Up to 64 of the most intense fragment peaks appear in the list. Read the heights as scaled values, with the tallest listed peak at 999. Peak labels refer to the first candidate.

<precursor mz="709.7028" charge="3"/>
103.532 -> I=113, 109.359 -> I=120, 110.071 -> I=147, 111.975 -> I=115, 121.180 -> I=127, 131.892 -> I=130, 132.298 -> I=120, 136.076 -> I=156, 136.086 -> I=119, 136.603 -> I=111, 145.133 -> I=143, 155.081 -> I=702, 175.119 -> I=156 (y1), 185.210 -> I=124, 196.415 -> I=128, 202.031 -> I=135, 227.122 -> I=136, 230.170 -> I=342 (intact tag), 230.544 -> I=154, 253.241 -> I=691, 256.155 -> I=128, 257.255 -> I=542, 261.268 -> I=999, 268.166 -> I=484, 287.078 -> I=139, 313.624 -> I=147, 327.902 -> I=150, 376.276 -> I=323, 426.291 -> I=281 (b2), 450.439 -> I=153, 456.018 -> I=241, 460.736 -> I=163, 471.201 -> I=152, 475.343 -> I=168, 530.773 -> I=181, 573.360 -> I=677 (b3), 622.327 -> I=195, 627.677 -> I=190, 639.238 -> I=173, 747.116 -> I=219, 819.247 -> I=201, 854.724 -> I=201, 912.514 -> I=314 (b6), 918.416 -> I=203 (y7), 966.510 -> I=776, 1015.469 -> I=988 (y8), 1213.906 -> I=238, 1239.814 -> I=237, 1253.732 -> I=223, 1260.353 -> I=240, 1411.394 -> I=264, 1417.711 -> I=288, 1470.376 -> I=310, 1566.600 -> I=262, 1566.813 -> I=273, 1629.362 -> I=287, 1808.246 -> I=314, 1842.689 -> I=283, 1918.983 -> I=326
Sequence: (+229.16)-PVFPQNLSPEQEDELR (high)
Intensity explained: 19%
Bond coverage: 6 of 15
From protein: Fructose-bisphosphate aldolase (MGAL_10B028849, A0A8B6BVI8)
Species: Mytilus galloprovincialis

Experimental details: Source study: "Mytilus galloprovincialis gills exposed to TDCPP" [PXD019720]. Sample from Mytilus galloprovincialis. Sample conditions: run type: fraction series; material: gills; mixed conditions: control, solvent control (acetone) and TDCPP 10 µg/L at 7 and 28 days; extract: high pH reversed-phase peptide fraction; fraction: fraction 3. The digest was prepared with trypsin. The instrument was LTQ Orbitrap Elite.